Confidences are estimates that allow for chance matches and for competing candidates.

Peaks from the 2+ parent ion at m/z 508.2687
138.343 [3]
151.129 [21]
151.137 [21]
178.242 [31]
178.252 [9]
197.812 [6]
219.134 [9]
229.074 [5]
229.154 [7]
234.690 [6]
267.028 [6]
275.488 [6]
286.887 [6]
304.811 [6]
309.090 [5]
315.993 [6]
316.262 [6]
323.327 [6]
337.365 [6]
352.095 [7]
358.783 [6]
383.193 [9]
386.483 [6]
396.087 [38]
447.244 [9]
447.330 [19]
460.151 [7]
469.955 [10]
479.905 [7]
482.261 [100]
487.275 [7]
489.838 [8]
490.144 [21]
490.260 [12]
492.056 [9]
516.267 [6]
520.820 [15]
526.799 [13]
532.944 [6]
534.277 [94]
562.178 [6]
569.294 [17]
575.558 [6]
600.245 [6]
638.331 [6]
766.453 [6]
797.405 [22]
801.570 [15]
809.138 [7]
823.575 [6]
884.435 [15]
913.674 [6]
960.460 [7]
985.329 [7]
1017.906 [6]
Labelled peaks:
ion	m/z
y_2	219.134
y_4	447.244
y_5	534.277
b_4	383.193
b_5	482.261
b_6	569.294
b_8	797.405
b_9	884.435
y_5-H2O	516.267
Peptide call: GPIDVSDLSL
Est. probability: 0.99
Next best: nothing close
Chemical formula: C44H74N10O17
Theoretical neutral mass: 1014.5233 Da
Error: -0.5 ppm
Intensity explained: 39%

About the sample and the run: Source organism: Homo sapiens. Keep in mind that nobody digested this sample with a protease before measuring it. Peptides were fragmented with CID.